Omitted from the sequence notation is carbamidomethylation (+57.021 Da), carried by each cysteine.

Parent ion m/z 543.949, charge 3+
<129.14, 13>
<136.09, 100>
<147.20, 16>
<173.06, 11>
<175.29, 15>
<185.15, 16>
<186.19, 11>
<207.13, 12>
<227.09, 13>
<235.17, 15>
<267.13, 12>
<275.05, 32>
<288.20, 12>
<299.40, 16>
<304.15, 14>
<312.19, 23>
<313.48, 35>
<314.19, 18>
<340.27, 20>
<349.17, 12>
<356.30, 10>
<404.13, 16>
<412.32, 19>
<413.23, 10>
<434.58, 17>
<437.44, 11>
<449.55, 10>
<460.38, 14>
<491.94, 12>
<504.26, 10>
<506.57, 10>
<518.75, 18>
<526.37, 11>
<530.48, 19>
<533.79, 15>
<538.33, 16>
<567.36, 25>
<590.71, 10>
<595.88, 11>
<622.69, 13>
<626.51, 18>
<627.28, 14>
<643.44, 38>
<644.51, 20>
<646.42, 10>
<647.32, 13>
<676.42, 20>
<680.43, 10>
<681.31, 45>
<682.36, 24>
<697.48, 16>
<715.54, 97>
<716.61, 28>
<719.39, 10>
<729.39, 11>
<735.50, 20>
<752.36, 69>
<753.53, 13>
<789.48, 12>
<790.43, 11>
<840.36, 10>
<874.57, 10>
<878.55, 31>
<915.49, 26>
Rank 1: KGLLMTAYANYEGAK
Match confidence: 99%
Could also be: none in contention
Mods: none | Elemental formula: C73H116N18O22S | Calculated monoisotopic mass: 1628.8232 Da | Share of listed intensity explained: 47% | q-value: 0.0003 | From protein: Outer membrane protein assembly factor BamD (bamD, A0A2N9AQJ1) | Location: 86-100 | Protein's organism: Methylorubrum extorquens | Order not shown by the fragments: K1-L3, M5-A7, G13-A14
Peak labels: imm Y at 136.09, y1 at 147.20, y3 at 275.05, b3 at 299.40, y4 at 404.13, b4 at 412.32, b5-NH3 at 526.37, parent-H2O^3+ at 538.33, y5 at 567.36, b6-H2O at 626.51, y6 at 681.31, y6 isotope at 682.36, b7 at 715.54, b7 isotope at 716.61, y7 at 752.36, y7 isotope at 753.53, b8 at 878.55, y8 at 915.49

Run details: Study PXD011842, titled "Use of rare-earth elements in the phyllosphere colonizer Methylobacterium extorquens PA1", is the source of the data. In terms of species, the sample is from Methylorubrum extorquens PA1. Recorded for this sample: strain: PA1; material: bacterial cells. Enzyme: trypsin. Mass spectrometer Orbitrap Fusion, fragmentation HCD. Fragment tolerance: 0.5 m/z.